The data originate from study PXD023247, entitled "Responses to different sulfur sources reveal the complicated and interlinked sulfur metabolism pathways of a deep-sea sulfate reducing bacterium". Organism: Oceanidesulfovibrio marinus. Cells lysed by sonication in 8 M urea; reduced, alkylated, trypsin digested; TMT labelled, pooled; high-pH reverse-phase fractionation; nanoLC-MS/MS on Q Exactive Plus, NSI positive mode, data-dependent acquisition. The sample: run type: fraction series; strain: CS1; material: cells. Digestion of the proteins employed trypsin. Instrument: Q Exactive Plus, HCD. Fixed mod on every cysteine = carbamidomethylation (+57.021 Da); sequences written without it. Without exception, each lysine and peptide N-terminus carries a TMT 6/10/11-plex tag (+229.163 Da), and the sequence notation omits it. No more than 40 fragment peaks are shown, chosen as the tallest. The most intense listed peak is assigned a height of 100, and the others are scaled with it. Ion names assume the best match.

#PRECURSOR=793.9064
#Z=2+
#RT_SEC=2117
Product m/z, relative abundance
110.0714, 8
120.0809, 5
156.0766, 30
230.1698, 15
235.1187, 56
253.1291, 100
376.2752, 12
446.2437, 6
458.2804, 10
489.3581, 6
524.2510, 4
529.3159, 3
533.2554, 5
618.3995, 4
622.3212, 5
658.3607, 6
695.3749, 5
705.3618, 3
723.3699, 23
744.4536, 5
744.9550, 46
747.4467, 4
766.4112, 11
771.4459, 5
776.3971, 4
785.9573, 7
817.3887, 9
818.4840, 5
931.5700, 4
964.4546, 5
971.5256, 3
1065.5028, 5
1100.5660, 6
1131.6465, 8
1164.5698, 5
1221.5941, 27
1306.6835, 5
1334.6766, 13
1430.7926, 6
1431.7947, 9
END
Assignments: 156.0766 -> y1, 253.1291 -> y2, 446.2437 -> b2, 817.3887 -> b6, 964.4546 -> b7, 1065.5028 -> b8, 1164.5698 -> b9, 1221.5941 -> b10, 1334.6766 -> b11, 235.1187 -> y2-H2O, 1306.6835 -> a11, 110.0714 -> H immonium, 120.0809 -> F immonium, 230.1698 -> whole tag
Likeliest peptide: TDANGEFTVGIPH (0.99)
PTMs: only the fixed ones | Calculated monoisotopic mass: 1585.7939 Da | Precursor mass error: +2.7 ppm | Share of listed intensity explained: 58% | Backbone bonds with an ion: 8 of 12 | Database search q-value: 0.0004 | From protein: DUF4198 domain-containing protein (DQK91_18590, A0A6P1ZCS2)